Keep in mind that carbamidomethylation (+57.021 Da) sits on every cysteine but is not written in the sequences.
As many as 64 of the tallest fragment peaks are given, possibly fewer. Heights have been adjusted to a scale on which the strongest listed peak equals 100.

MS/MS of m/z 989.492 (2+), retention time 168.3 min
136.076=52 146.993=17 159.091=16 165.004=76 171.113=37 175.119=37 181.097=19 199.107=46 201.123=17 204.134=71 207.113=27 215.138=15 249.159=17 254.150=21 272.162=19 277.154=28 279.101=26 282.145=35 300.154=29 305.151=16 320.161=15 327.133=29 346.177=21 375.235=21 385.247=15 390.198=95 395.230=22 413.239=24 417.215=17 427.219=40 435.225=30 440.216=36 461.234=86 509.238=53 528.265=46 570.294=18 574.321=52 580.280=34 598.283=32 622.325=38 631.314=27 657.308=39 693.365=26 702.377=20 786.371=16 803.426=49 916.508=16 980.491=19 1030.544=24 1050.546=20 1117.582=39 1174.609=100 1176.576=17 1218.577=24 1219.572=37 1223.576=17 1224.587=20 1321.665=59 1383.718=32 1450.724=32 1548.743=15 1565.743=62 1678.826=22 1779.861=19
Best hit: TPTLDEFGSNLTQLAGEGK
Reliability: 0.99
PTMs: none; Chemical formula: C85H136N22O32; Intensity explained: 56%; Bonds covered: 15 of 18; Measured neutral mass: 1976.969 Da; Order not fixed by the main ion series: T1-P2, G16-E17, G18-K19
Fragment matches: y2 = 204.134; y4 = 390.198; y5 = 461.234; y6 = 574.321; y7 = 702.377; y8 = 803.426; y9 = 916.508; y10 = 1030.544; y11 = 1117.582; y12 = 1174.609; y13 = 1321.665; y14 = 1450.724; y15 = 1565.743; y16 = 1678.826; y17 = 1779.861; b2 = 199.107; b3 = 300.154; b4 = 413.239; b5 = 528.265; b6 = 657.308; b2-H2O = 181.097; b3-H2O = 282.145; b4-H2O = 395.230; b7-H2O = 786.371; a2 = 171.113; a3 = 272.162; a4 = 385.247; p-H2O^2 = 980.491; internal TL = 215.138; internal PTLD = 427.219

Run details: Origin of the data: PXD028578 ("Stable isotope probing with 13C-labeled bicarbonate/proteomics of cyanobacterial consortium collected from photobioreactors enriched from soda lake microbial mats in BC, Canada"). The sample: organism: cyanobacterial consortium (Candidatus Phormidium alkaliphilum with heterotrophic bacteria); material: cell pellet; treatment: 13C-bicarbonate (2% 13C); setting: stirred photobioreactor, 16:8 h light:dark. The protease used was trypsin. Fragmentation was carried out by HCD, with Q Exactive as the instrument.